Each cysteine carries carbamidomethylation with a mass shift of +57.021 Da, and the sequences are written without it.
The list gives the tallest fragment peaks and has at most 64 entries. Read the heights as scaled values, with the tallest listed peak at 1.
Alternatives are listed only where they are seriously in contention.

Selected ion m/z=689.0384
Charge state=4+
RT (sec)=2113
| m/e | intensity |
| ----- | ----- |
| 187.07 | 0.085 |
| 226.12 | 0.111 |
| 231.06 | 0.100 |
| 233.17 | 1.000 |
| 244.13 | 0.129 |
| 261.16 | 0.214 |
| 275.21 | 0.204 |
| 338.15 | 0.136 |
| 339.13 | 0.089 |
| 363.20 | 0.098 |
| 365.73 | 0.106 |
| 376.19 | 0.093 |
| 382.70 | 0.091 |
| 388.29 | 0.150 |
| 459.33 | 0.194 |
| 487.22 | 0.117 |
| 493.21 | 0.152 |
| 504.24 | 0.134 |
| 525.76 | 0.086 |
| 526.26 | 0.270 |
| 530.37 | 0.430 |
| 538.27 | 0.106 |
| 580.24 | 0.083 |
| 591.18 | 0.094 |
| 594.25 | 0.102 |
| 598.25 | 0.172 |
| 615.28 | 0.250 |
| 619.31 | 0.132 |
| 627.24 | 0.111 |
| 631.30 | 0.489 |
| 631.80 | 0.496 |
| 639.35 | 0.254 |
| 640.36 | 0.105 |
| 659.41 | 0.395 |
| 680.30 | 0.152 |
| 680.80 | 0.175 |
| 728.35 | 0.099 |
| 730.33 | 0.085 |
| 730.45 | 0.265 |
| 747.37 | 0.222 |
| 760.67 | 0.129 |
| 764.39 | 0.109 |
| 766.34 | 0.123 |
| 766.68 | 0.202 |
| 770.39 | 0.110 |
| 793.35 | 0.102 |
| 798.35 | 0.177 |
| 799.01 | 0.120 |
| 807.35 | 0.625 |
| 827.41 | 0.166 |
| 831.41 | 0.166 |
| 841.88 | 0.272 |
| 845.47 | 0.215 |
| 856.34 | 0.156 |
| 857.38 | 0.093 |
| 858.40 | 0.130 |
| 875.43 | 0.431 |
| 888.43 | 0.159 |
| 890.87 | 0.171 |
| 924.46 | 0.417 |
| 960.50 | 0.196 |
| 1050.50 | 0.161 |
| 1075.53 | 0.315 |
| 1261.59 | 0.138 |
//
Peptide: FIDKDQQPS[Phospho]GS[Phospho]EGEDDDAEAALKK (secure, 99%)
Modified residues: phosphorylation on S9 and phosphorylation on S11; Formula: C108H171N29O51P2; Precursor error: +3.3 ppm; Bond coverage: 15 of 23; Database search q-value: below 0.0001; Protein match: THUMP domain-containing protein 1 (Thumpd1, Q99J36); Measured neutral mass: 2752.124 Da
Annotation: y2 +KK (275.21), y3 +L (388.29), y4 +A (459.33), y5 +A (530.37), y6 +E (659.41), y7 +A (730.45), y7^2+ (365.73), y8 +D (845.47), y9 +D (960.50), y10 +D (1075.53), y10^2+ (538.27), y12 +GE (1261.59), y12^2+ (631.30), b2 +FI (261.16), b3 +D (376.19), b5 +KD (619.31), b6 +Q (747.37), b7 +Q (875.43), y17-H3PO4^2+ (890.87), b4-NH3^2+ (244.13), b7-NH3 (858.40), a2 (233.17), internal EG (187.07), internal QP (226.12), internal DD (231.06), internal DKDQ (487.22), y12^2+ 13C (631.80)

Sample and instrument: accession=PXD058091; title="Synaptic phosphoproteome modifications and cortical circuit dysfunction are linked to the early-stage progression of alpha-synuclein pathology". Species: Mus musculus. Recorded for this sample: strain: C57; material: sensorimotor cortex homogenate; treatment: monomeric alpha-synuclein (control); time: 3 months post-injection; extract: phosphopeptide enrichment (PolyMAC). The peptides result from digestion with trypsin. Data were collected with HCD fragmentation on Orbitrap Fusion Lumos.